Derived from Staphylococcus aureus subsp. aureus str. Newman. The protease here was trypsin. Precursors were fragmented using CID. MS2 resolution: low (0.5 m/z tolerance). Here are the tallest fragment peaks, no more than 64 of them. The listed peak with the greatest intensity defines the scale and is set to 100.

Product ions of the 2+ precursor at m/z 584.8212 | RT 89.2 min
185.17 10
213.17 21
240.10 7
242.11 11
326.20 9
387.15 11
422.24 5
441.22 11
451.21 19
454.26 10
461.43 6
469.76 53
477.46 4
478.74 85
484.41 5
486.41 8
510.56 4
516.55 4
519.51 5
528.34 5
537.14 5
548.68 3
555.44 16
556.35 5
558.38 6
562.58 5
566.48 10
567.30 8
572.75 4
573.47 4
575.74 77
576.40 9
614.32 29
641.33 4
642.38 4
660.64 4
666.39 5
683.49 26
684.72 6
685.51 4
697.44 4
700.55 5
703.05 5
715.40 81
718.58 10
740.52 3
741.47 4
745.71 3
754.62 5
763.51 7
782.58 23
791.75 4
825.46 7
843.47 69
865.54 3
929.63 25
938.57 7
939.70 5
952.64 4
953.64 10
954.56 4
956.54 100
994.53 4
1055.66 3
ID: LVIQTYFER
ID confidence: secure
Mods: none; Molecular formula: C55H85N13O15; Share of listed intensity explained: 69%; Backbone bonds with an ion: 8 of 8; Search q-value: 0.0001; Protein match: 5-methyltetrahydropteroyltriglutamate--homocysteine methyltransferase (metE, A6QE38); Protein's organism: Staphylococcus aureus
Labelled peaks:
185.17 10 a2+
213.17 21 b2+
240.10 7 ?
242.11 11 ?
326.20 9 b3+
387.15 11 ?
422.24 5 y6++
441.22 11 ?
451.21 19 y3+
454.26 10 b4+
461.43 6 ?
469.76 53 y7-H2O++
477.46 4 ?
478.74 85 y7++
484.41 5 ?
486.41 8 ?
510.56 4 ?
516.55 4 ?
519.51 5 ?
528.34 5 y8++
537.14 5 ?
548.68 3 ?
555.44 16 b5+
556.35 5 b5+ M+1
558.38 6 ?
562.58 5 ?
566.48 10 ?
567.30 8 ?
572.75 4 ?
573.47 4 ?
575.74 77 precursor-H2O++
576.40 9 ?
614.32 29 y4+
641.33 4 ?
642.38 4 ?
660.64 4 ?
666.39 5 ?
683.49 26 ?
684.72 6 ?
685.51 4 ?
697.44 4 y5-H2O+
700.55 5 ?
703.05 5 ?
715.40 81 y5+
718.58 10 b6+
740.52 3 ?
741.47 4 ?
745.71 3 ?
754.62 5 ?
763.51 7 ?
782.58 23 ?
791.75 4 ?
825.46 7 y6-H2O+
843.47 69 y6+
865.54 3 b7+
929.63 25 ?
938.57 7 y7-H2O+
939.70 5 y7-H2O+ M+1
952.64 4 ?
953.64 10 ?
954.56 4 ?
956.54 100 y7+
994.53 4 b8+
1055.66 3 y8+